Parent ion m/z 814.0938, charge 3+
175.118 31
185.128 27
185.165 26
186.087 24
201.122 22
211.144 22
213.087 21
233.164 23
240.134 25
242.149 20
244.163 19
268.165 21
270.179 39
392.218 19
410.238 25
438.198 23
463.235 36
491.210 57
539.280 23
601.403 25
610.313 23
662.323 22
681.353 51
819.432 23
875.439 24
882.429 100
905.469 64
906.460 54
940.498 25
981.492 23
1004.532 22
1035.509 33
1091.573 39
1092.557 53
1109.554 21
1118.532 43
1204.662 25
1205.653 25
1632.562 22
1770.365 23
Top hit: LGPAAEAAPAGETVISVSELINAMK isolated at M+1 (favoured)
Neutral mass: 2439.260 Da (M+1 peak)
Assigned peaks: 463.24 = y4; 905.47 = y8; 1004.53 = y9; 1091.57 = y10; 1204.66 = y11; 268.17 = b3; 410.24 = b5; 539.28 = b6; 610.31 = b7; 681.35 = b8; 906.46 = b11; 1035.51 = b12; 1118.53 = b13-H2O; 240.13 = internal-PAA

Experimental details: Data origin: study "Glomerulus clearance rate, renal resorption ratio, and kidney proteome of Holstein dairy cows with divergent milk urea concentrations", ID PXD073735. Species: Bos taurus. The sample: strain: German Holstein; material: kidney cortex and medulla; medium: total mixed ration, 15% crude protein. Protein digestion was performed with trypsin. What were the spectra measured on? Q Exactive HF.